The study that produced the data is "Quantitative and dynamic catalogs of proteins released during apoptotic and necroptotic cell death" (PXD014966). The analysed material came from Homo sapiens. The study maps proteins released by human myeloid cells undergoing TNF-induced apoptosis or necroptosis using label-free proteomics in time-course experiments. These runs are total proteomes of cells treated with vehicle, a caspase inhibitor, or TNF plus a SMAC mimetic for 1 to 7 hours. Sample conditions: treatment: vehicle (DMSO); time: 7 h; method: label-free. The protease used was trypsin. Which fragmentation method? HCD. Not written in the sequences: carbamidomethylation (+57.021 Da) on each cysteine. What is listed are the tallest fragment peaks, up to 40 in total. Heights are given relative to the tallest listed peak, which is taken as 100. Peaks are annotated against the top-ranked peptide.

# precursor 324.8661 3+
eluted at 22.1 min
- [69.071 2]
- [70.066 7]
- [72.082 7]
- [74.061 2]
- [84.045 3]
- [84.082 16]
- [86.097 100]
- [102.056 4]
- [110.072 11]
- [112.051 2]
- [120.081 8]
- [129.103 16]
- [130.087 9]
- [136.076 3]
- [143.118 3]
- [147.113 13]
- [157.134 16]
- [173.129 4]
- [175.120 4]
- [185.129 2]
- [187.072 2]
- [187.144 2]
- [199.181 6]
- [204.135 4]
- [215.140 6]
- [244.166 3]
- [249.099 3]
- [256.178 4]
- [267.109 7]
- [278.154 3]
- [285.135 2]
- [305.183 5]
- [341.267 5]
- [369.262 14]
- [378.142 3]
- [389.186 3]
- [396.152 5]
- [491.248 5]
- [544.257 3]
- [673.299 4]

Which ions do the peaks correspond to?
147.113: y1+ +K
74.061: y1++
204.135: y2+ +G
305.183: y3+ +T
491.248: y5+ +GE
256.178: b2+ +RV
369.262: b3+ +L
129.103: y1-H2O+
130.087: y1-NH3+
341.267: a3+
187.072: int GE
72.082: immonium V
84.045: immonium E-H2O
84.082: immonium K-NH3
86.097: immonium L/I
102.056: immonium E

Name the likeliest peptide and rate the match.
RVLLGETGK
Confidence in the match: near certain, 99%

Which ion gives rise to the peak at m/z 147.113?
It is y1+ at m/z 147.113: the last residue (K), charge 1+.

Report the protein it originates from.
Small ribosomal subunit protein uS17 (RPS11, P62280), residues 22 to 30.